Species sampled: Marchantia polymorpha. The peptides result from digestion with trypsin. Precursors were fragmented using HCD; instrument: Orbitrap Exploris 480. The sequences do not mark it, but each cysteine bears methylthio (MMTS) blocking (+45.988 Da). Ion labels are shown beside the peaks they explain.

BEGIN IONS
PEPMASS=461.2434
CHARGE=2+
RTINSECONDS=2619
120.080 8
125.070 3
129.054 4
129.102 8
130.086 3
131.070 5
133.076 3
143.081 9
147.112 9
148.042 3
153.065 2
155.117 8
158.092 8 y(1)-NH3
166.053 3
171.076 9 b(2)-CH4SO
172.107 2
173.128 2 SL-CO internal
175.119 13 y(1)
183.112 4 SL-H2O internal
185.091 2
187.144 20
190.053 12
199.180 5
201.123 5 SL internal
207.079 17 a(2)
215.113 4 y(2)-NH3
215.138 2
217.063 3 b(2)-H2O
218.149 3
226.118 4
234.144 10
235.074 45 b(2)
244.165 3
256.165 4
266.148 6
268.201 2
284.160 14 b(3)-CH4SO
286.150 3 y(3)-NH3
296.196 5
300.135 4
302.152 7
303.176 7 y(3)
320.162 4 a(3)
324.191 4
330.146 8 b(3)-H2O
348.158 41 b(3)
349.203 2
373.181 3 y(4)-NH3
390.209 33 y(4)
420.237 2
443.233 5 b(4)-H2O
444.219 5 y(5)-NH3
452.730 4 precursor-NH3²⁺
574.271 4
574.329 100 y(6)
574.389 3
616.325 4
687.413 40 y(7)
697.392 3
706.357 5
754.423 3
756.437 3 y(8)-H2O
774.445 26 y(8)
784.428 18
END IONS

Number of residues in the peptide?
Residue count: 9.

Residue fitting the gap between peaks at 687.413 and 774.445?
Subtraction gives 87.032, which matches the residue mass of serine (S) (87.032).

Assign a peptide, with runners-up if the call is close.
M(+15.99)SLLASAGR (confidence 99%)

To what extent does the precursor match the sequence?
The calculated m/z is 461.2448, so the error is -2.9 ppm.